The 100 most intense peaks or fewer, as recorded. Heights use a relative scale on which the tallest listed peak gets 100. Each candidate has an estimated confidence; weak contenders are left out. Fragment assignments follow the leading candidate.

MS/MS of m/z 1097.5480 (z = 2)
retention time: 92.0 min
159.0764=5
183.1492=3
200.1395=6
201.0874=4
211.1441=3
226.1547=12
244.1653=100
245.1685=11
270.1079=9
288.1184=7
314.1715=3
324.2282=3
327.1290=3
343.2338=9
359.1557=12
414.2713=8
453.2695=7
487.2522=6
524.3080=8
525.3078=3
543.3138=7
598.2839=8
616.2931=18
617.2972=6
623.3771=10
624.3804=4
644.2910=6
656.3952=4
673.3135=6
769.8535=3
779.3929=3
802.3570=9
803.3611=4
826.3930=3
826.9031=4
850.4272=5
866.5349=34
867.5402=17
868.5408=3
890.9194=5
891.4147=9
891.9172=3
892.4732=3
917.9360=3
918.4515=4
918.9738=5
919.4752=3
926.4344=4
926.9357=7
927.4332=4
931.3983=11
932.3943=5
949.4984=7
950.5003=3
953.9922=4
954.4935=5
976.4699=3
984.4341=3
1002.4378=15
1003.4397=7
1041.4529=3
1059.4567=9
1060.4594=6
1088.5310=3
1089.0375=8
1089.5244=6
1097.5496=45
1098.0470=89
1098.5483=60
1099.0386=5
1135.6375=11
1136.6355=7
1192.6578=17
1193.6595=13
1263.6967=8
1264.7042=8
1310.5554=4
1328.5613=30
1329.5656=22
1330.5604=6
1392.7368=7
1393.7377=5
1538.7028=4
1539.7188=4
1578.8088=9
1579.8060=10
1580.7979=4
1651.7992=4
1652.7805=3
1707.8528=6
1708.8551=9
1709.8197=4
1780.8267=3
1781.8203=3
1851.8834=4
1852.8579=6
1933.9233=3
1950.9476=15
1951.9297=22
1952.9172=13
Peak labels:
  244.1653 y2 +PK
  343.2338 y3 +V
  414.2713 y4 +A
  543.3138 y5 +E
  656.3952 y6 +L
  866.5349 y8 +PL
  1135.6375 y11 +PGD
  1192.6578 y12 +G
  1263.6967 y13 +A
  1392.7368 y14 +E
  1578.8088 y16 +GE
  1707.8528 y17 +E
  953.9922 y19²⁺ +AK
  159.0764 b2 +AS
  288.1184 b3 +E
  359.1557 b4 +A
  487.2522 b5 +K
  616.2931 b6 +E
  673.3135 b7 +G
  802.3570 b8 +E
  931.3983 b9 +E
  1002.4378 b10 +A
  1059.4567 b11 +G
  1328.5613 b14 +PGD
  1538.7028 b16 +PL
  769.8535 b16²⁺
  826.3930 b17²⁺ +L
  1780.8267 b18 +E
  890.9194 b18²⁺
  926.4344 b19²⁺ +A
  1950.9476 b20 +V
  226.1547 y2-H2O
  270.1079 b3-H2O
  598.2839 b6-H2O
  984.4341 b10-H2O
  1041.4529 b11-H2O
  1310.5554 b14-H2O
  1089.0375 parent-NH3²⁺
  1097.5496 parent²⁺
  183.1492 internal PL-CO
  200.1395 internal AK
  201.0874 internal EA
  211.1441 internal PL
  314.1715 internal LEA
  324.2282 internal PLL
  327.1290 internal GPGD
  453.2695 internal PLLE
  524.3080 internal PLLEA
  623.3771 internal PLLEAV
  245.1685 y2 iso1
  525.3078 internal PLLEA iso1
  617.2972 b6 iso1
  624.3804 internal PLLEAV iso1
  803.3611 b8 iso1
  867.5402 y8 iso1
  868.5408 y8 iso2
  891.4147 b18²⁺ iso1
  891.9172 b18²⁺ iso2
  926.9357 b19²⁺ iso1
  927.4332 b19²⁺ iso2
  932.3943 b9 iso1
  954.4935 y19²⁺ iso1
  1003.4397 b10 iso1
  1060.4594 b11 iso1
  1098.0470 parent²⁺ iso1
  1098.5483 parent²⁺ iso2
  1136.6355 y11 iso1
  1193.6595 y12 iso1
  1264.7042 y13 iso1
  1329.5656 b14 iso1
  1330.5604 b14 iso2
  1393.7377 y14 iso1
  1539.7188 b16 iso1
  1579.8060 y16 iso1
  1580.7979 y16 iso2
  1708.8551 y17 iso1
  1781.8203 b18 iso1
Rank 1: ASEAKEGEEAGPGDPLLEAVPK
Conf.: 99%
Alternative assignments: none found
Modifications: none
Molecular formula: C94H152N24O36
Calculated mass: 2193.0801 Da
Mass error: +0.6 ppm
Explained intensity: 88%
Protein: Hsp90 co-chaperone Cdc37 (CDC37, Q16543)
Protein's organism: Homo sapiens
Measured neutral mass: 2193.081 Da

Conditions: Species in the dataset: Homo sapiens and Mus musculus. The protein sample was treated with trypsin for digestion. The experiment used Q Exactive as its mass spectrometer.